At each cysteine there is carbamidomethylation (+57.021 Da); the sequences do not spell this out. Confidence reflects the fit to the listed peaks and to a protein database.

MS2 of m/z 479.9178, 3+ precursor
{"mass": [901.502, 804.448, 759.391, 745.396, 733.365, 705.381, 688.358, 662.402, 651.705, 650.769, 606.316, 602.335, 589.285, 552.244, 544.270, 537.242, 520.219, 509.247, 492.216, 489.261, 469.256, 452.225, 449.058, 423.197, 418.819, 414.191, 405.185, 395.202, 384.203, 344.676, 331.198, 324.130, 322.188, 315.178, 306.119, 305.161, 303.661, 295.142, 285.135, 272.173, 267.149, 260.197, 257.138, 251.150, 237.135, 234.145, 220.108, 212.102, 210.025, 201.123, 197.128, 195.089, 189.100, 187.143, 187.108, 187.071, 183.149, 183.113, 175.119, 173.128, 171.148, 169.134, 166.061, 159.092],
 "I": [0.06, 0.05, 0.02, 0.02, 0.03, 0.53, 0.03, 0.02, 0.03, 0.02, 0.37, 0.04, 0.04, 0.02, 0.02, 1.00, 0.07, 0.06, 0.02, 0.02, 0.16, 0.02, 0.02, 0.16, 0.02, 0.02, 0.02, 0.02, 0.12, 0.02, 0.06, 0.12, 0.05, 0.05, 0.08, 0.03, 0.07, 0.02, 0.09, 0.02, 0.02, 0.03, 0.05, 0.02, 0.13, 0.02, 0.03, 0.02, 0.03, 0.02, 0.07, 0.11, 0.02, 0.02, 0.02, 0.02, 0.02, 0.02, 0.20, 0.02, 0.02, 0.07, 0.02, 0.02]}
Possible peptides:
1) HGEVNPVVHFFR (prob. 0.99)
PTMs: none
Calculated mass: 1436.7313 Da
Precursor error: +0.2 ppm
Matched intensity: 84%
Neutral mass: 1436.732 Da
Annotation: 537.24: b5+; 705.38: y5+; 606.32: y4+; 175.12: y1+; 423.20: b4+; 469.26: y3+; 237.14: internal VH; 324.13: b3+; 384.20: internal VHF; 195.09: b2+; 285.14: internal HF; 306.12: b3-H2O+; 169.13: internal PV-CO; 197.13: internal PV; 303.66: y4++; 520.22: b5-NH3+; 901.50: y7+; 509.25: a5+; 322.19: y2+; 257.14: internal HF-CO; 804.45: y6+; 589.29: y4-NH3+; 688.36: y5-NH3+; 733.37: b7+; 305.16: y2-NH3+; 267.15: internal FF-CO; 295.14: internal FF; 405.19: b4-H2O+; 452.23: y3-NH3+; 344.68: y5-NH3++; 212.10: b4++; 395.20: a4+; 187.07: internal GE

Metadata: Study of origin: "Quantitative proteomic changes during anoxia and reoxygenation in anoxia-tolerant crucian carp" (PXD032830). Sample conditions: organism: Carassius carassius. Digestion: trypsin. Instrument of acquisition: Q Exactive.